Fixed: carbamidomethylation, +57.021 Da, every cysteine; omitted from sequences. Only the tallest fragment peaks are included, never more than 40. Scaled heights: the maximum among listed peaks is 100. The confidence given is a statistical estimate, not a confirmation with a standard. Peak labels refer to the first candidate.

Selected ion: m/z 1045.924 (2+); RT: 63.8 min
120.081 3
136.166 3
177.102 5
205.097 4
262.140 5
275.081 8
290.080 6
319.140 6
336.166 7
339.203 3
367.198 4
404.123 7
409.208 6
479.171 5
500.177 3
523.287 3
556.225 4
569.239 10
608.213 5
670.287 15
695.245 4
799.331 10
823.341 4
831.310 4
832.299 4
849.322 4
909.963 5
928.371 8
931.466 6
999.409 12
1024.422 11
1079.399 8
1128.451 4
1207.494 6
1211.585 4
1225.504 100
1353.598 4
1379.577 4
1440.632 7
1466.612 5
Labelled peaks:
120.081,imm F
177.102,a2
205.097,b2
262.140,y2
275.081,internal NC
290.080,internal CE
319.140,b3
404.123,internal NCE
409.208,y3
479.171,b4
556.225,internal PEAEE
569.239,y4
608.213,b5
670.287,y5
695.245,b6
799.331,y6
849.322,b7-NH3
928.371,y7
999.409,y8
1128.451,y9
1207.494,y10-H2O
1225.504,y10
1379.577,y11-NH3
1466.612,y12-NH3
Likeliest peptide: GFNCESK(carb)PEAEETCFDK, probability 90%
Mods: carbamylation on K7
Molecular formula: C86H127N23O34S2
Explained intensity: 75%
Cleavages seen: 14 of 16
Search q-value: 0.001
Protein: Fibronectin (FN1, P02751)
Position in protein: 84-100
Taxon: Homo sapiens
Measured neutral mass: 2089.833 Da
Order not shown by the fragments: G1-F2, D16-K17

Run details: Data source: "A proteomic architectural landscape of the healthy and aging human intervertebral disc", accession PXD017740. Species: Homo sapiens. Sample details: material: intervertebral disc; extract: 4M guanidine hydrochloride extract, tryptic peptides; fraction: high pH reversed-phase fraction 2. Enzyme used for proteolysis: trypsin. Data were collected with HCD fragmentation on Orbitrap Fusion Lumos.